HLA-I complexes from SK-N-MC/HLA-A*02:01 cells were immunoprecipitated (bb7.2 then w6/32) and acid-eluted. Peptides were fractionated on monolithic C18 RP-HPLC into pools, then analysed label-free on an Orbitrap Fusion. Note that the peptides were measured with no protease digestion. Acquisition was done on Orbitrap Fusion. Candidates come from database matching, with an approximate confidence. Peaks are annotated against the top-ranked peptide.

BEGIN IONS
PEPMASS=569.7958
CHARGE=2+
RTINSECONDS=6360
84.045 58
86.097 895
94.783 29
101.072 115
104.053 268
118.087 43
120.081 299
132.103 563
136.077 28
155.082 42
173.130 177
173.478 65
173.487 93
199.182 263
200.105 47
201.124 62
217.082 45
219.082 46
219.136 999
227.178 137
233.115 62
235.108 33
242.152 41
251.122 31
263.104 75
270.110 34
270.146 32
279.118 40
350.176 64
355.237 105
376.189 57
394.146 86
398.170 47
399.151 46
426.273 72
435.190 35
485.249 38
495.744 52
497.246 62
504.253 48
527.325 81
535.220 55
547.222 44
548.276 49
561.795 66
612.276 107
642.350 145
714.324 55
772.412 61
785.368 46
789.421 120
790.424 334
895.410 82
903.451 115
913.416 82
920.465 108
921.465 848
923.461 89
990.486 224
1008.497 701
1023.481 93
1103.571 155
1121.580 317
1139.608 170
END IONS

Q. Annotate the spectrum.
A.
mz,ion
84.045,imm(Q-17)
86.097,imm(L/I)
101.072,imm(Q)
104.053,imm(M)
120.081,imm(F)
132.103,y1
199.182,a2
200.105,int(QA)
201.124,y2-18
217.082,int(TD)
219.082,int(MS)
219.136,y2
227.178,b2
235.108,int(DF-28)
242.152,int(LQ)
251.122,int(FM-28)
263.104,int(DF)
279.118,int(FM)
350.176,y3
355.237,b3
394.146,int(DFM)
426.273,b4
435.190,int(ATDF)
497.246,y4
527.325,b5
612.276,y5
642.350,b6
789.421,b7
920.465,b8

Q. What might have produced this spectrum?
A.
* LLQATDFMSL (confident, 99%)

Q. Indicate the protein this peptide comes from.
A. Thy-1 membrane glycoprotein (THY1, P04216), residues 152 to 161.

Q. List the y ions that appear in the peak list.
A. y1, y2, y3, y4 and y5.